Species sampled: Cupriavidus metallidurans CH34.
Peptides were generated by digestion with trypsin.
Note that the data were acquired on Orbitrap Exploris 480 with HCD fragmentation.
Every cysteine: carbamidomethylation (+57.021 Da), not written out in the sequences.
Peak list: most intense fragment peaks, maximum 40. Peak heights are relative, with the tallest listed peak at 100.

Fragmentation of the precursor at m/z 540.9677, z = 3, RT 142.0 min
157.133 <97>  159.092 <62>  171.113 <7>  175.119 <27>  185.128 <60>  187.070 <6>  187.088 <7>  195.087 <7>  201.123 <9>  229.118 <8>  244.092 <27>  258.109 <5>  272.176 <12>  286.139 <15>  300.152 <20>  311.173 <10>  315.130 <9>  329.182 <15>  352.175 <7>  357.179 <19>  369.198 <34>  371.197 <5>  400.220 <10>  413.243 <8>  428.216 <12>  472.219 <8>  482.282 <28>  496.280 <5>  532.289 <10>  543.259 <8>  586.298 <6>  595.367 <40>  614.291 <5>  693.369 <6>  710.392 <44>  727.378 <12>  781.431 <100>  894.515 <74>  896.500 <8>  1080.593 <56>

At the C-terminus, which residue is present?
R, that is, arginine.

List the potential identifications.
1. LAADGLWLADLLGHR, 0.99

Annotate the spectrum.
a2 157.133 | imm. W 159.092 | internal GL 171.113 | y1 175.119 | b2 185.128 | internal AD 187.070 | internal GH 195.087 | internal DL-CO 201.123 | internal DL 229.118 | internal ADG 244.092 | internal AAD 258.109 | internal DGL 286.139 | internal AADG 315.130 | y3-NH3 352.175 | internal ADGL 357.179 | y3 369.198 | b4 371.197 | a5 400.220 | b5 428.216 | internal DGLW 472.219 | y4 482.282 | y9-NH3 2+ 532.289 | y5 595.367 | y6-NH3 693.369 | y6 710.392 | b7 727.378 | y7 781.431 | y8 894.515 | y9 1080.593